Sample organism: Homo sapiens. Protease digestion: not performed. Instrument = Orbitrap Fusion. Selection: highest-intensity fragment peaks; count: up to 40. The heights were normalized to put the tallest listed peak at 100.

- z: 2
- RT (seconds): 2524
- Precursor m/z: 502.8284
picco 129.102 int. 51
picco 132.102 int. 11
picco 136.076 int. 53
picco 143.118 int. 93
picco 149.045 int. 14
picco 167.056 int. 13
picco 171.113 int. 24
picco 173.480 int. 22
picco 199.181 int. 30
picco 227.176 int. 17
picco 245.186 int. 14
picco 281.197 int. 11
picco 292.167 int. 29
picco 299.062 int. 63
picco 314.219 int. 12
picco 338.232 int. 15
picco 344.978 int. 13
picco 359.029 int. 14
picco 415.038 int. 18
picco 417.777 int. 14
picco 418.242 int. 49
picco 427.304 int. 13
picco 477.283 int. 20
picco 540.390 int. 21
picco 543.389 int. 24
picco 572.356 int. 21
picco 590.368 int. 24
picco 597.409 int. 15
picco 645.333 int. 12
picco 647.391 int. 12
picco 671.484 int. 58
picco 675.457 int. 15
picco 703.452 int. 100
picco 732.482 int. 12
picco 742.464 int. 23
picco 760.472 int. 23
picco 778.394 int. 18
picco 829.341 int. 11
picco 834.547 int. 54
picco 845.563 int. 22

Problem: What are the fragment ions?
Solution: y1 132.10 | y2 245.19 | y5 543.39 | y6 671.48 | b5 590.37 | b6 703.45 | b7 760.47 | y2-H2O 227.18 | b5-H2O 572.36 | b7-H2O 742.46 | a6 675.46 | a7 732.48 | int VAKK 427.30 | imm(Y) 136.08

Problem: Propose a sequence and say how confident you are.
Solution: YVAKKLGLL (99%)

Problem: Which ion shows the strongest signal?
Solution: The signal at m/z 703.452 is annotated b6: the first 6 residues (YVAKKL), charge 1+.

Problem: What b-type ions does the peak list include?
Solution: b5, b6 and b7.